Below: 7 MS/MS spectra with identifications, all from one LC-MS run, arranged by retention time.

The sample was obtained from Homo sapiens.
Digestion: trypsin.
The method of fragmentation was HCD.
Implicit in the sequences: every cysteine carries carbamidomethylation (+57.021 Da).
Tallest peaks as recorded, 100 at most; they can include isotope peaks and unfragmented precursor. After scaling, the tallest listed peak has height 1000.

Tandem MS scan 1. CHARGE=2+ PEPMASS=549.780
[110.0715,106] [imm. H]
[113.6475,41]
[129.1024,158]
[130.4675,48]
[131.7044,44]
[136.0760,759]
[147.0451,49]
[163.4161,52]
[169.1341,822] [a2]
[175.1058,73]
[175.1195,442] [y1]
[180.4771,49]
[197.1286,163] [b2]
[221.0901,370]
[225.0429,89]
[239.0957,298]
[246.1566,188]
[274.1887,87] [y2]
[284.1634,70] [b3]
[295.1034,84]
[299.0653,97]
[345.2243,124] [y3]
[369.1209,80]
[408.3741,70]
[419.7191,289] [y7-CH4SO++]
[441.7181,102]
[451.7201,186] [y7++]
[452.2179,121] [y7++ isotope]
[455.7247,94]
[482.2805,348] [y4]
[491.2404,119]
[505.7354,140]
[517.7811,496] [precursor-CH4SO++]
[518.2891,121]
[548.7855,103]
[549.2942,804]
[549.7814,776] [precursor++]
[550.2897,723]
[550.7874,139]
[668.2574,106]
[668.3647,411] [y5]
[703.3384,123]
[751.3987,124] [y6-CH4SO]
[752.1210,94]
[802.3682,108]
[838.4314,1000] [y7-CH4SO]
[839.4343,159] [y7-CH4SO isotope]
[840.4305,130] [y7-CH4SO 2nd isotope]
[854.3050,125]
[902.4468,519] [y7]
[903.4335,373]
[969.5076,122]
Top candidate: PVSM(ox)WHAVR, 99%

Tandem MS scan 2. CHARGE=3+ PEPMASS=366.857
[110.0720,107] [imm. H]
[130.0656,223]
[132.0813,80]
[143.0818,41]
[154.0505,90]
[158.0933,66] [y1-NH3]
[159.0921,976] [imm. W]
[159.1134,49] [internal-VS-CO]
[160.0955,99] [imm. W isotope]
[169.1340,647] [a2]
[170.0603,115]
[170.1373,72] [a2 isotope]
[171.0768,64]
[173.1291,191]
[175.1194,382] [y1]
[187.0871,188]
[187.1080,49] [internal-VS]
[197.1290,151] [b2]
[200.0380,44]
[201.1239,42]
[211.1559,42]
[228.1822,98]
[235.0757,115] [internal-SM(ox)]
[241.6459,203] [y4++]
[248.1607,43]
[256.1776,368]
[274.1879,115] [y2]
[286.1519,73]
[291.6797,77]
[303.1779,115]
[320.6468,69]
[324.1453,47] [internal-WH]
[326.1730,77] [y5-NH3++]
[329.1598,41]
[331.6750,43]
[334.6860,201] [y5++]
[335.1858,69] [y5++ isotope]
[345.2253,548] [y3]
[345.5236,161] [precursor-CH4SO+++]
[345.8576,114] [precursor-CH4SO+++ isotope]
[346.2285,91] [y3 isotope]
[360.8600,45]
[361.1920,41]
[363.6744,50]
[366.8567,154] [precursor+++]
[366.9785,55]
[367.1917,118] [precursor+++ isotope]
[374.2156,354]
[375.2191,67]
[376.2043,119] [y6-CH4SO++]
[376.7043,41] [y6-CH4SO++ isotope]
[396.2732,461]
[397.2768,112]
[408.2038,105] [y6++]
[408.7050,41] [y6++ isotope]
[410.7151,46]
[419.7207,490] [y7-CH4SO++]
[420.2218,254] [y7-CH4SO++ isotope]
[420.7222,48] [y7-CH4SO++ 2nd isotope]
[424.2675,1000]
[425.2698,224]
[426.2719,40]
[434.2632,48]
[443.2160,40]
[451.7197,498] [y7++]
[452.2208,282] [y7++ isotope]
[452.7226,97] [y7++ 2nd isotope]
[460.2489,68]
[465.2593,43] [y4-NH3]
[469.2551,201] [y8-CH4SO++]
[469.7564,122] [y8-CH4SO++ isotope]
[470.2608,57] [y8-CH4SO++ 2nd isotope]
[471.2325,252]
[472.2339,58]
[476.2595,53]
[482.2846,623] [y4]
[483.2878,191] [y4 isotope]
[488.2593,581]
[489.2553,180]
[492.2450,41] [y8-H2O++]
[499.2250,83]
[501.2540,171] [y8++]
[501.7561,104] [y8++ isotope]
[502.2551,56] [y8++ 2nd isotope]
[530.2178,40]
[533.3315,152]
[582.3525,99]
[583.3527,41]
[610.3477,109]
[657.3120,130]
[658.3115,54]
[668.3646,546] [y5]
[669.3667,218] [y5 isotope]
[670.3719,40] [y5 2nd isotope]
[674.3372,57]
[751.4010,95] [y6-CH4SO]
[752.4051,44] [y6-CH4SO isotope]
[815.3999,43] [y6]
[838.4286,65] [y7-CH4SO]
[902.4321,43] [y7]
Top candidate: PVSM(ox)WHAVR, 99%
Likely also present: RVPAWNAQR, 3+, precursor 366.54. Ions: b2 256.1776, y2 303.1779, y3 374.2156, b4 424.2675, y4 488.2593, b5 610.3477, y5 674.3372

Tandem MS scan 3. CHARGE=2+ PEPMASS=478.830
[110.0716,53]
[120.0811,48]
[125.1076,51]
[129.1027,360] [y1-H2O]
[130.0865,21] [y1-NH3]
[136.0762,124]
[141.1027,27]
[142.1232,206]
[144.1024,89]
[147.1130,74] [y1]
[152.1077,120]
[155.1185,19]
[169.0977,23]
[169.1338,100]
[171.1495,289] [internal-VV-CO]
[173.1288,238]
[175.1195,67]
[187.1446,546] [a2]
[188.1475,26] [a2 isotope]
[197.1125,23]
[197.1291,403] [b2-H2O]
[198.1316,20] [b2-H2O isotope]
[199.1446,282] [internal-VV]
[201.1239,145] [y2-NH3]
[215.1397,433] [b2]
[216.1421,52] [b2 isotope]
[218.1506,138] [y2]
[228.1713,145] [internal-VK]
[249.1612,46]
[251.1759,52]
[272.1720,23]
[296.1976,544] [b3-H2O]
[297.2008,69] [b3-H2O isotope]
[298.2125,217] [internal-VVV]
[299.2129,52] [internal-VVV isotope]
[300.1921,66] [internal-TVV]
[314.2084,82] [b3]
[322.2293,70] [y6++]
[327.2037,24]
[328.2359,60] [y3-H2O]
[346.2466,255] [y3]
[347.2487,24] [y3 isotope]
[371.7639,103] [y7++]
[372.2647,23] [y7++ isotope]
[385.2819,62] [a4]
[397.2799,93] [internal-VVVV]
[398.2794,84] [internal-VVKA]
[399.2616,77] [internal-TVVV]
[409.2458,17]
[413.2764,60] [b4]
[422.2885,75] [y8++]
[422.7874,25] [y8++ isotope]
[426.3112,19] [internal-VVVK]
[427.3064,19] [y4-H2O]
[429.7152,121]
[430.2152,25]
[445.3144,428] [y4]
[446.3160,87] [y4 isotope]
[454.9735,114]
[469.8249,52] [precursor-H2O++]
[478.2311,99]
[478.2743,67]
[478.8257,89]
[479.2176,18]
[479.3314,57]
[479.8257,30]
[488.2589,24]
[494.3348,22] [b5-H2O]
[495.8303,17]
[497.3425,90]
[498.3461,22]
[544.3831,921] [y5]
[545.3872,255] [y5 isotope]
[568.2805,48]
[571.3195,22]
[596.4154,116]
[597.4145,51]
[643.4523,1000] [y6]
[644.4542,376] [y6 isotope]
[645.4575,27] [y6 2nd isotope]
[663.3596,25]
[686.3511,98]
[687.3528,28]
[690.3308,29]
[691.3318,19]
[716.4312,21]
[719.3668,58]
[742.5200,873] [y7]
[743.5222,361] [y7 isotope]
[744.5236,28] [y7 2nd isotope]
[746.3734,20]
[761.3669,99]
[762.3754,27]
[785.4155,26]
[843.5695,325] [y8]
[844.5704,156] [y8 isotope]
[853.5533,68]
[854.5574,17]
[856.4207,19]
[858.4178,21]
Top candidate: LTVVVVKAK, 99%

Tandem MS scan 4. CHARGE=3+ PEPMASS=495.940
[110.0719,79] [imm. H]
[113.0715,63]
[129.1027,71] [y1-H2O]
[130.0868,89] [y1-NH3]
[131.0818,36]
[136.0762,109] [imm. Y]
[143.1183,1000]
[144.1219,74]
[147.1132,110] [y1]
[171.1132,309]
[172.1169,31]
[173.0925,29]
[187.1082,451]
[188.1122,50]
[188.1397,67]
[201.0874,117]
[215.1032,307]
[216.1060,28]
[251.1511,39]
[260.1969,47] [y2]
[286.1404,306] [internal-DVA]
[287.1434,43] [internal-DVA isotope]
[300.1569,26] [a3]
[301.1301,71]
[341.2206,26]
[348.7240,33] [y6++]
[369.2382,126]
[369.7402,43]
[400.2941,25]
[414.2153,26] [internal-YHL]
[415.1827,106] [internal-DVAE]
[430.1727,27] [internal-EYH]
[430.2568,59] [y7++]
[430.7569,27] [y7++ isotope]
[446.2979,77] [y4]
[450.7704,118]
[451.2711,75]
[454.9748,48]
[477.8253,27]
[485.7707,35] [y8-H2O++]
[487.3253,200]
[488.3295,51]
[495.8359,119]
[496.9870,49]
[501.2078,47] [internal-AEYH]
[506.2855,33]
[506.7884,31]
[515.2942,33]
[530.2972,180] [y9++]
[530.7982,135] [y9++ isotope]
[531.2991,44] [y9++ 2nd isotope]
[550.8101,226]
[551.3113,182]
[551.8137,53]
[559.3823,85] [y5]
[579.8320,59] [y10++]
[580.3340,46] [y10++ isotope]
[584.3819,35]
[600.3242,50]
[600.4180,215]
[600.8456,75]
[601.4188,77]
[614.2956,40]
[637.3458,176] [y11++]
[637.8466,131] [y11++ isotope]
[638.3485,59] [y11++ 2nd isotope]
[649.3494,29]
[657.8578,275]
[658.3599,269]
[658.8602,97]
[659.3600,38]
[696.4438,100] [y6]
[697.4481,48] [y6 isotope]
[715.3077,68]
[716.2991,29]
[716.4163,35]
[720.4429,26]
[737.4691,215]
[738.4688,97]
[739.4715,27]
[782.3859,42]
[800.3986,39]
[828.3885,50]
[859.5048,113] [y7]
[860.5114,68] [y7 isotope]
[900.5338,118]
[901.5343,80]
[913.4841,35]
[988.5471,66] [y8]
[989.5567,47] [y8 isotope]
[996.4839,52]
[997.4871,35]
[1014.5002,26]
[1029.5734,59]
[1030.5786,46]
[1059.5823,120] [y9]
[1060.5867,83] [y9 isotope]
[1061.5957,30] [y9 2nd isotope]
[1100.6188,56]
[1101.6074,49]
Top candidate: (ac)-AVDVAEYHLSVIK, 99%

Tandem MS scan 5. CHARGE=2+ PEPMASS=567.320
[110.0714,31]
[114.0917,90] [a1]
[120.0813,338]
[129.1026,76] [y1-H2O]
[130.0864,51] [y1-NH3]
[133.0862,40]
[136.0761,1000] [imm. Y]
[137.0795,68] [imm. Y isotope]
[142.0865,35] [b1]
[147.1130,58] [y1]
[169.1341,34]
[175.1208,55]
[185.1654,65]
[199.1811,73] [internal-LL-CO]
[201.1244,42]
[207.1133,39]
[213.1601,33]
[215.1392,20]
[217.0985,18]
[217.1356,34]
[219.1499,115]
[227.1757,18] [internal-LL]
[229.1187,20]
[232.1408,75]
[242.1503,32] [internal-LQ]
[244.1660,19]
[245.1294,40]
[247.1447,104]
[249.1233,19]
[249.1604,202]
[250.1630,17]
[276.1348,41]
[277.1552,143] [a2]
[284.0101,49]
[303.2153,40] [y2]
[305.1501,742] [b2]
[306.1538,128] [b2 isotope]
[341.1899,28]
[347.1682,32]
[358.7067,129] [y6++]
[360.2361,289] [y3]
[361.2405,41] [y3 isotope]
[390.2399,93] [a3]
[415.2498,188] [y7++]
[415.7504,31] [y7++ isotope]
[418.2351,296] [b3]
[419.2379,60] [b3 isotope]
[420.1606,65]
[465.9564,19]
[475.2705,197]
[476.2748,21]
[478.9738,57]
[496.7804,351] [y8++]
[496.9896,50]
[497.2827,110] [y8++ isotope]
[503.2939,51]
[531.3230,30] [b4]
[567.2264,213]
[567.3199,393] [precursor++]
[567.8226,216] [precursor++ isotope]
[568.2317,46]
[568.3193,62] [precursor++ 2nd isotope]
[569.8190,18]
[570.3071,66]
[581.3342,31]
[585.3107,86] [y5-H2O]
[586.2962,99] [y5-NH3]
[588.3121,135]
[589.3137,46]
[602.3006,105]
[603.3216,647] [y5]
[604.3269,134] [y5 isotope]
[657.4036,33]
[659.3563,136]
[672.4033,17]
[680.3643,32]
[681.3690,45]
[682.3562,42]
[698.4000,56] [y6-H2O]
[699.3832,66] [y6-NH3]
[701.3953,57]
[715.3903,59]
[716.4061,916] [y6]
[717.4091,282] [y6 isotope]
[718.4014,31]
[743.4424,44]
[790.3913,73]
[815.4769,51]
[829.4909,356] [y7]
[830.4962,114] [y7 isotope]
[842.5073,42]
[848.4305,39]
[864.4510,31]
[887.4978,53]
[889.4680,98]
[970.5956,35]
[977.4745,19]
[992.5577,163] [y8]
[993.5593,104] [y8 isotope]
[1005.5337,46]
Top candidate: (ac)-VYLLQDGRK, 99%

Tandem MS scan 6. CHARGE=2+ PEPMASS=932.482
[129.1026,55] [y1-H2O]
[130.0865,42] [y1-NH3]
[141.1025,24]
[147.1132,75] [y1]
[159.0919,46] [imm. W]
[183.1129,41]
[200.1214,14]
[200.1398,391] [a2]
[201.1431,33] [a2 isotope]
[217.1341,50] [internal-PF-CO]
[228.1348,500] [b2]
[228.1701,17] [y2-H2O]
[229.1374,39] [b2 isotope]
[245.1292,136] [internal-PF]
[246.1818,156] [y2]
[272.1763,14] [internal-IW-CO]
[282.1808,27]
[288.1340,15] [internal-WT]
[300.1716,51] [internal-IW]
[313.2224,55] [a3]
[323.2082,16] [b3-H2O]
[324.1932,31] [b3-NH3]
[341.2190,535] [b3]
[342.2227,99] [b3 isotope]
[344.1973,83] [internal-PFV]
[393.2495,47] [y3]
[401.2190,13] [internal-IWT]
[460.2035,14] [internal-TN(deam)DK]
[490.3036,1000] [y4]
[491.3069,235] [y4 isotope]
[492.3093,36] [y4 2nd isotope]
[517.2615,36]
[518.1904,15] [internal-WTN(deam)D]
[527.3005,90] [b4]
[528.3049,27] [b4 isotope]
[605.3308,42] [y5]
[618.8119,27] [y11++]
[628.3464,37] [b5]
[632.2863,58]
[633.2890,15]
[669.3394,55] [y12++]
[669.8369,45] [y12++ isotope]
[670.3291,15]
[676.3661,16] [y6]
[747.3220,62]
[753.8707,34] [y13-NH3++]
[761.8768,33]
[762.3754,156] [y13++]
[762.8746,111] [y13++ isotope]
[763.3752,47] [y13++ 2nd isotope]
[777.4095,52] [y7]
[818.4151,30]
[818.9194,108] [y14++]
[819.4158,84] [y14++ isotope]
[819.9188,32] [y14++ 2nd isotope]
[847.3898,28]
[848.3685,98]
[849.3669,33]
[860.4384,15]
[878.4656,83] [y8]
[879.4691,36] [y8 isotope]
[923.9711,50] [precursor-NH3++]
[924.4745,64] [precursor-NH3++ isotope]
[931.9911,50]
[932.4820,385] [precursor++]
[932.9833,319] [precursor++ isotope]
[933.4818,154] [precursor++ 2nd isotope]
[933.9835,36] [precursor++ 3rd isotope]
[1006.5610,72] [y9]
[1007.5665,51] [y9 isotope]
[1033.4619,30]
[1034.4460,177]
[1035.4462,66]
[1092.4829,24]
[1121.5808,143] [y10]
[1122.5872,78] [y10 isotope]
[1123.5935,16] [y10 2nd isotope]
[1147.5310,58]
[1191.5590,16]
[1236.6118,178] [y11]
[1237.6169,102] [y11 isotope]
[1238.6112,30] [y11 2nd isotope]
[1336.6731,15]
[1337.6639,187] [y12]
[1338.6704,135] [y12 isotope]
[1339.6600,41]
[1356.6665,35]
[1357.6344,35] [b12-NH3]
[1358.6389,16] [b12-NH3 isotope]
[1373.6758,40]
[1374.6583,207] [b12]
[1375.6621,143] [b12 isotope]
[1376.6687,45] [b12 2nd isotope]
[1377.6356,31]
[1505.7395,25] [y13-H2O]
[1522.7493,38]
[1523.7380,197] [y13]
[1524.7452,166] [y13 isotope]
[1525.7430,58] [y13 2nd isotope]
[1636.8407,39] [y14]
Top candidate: NLIWTN(deam)DKTTADPFVK, 99%

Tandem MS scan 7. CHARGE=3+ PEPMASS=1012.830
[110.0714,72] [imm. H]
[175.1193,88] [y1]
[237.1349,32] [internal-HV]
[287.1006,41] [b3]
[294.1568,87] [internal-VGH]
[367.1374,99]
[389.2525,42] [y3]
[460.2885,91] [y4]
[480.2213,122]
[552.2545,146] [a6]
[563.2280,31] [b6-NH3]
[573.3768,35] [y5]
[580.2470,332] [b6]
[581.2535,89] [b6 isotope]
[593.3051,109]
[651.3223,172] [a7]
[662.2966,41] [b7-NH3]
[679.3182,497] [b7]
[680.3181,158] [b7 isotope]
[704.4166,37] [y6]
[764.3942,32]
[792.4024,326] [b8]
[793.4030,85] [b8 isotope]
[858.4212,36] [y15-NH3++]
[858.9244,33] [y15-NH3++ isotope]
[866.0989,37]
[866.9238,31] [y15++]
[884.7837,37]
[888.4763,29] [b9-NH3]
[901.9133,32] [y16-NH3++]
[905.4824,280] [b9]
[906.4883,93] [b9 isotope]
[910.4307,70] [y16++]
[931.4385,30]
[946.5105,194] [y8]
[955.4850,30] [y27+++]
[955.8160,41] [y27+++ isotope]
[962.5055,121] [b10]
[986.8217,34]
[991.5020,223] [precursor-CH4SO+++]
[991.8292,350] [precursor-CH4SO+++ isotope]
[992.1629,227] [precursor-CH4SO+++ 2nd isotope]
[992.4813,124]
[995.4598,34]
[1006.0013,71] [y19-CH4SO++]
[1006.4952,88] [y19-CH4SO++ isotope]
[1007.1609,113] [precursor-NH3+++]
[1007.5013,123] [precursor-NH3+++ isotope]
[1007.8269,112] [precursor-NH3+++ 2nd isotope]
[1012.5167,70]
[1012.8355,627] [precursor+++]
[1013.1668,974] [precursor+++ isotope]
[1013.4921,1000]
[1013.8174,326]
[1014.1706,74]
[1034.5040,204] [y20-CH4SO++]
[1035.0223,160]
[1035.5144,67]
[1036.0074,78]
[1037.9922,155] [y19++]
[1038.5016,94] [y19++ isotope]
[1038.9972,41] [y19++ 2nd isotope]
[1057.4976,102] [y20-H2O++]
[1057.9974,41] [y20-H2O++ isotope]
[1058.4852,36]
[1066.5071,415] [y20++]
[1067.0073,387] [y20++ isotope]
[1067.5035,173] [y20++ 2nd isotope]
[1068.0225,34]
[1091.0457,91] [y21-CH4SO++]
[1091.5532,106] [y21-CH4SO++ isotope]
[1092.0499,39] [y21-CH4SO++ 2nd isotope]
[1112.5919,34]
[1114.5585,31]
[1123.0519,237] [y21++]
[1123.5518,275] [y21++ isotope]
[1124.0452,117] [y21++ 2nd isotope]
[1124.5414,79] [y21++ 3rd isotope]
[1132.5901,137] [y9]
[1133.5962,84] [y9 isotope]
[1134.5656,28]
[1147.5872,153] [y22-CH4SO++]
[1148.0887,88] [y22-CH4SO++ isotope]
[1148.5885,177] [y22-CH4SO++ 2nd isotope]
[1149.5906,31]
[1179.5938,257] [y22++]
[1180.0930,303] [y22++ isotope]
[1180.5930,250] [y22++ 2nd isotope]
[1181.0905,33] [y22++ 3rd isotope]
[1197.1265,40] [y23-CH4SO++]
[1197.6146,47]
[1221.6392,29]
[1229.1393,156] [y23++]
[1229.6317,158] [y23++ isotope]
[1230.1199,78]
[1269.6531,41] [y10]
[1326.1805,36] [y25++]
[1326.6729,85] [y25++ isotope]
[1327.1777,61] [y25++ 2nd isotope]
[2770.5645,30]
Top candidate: GDNVGHVIIGPSASGM(ox)GTTHWNQMLATLR, 90%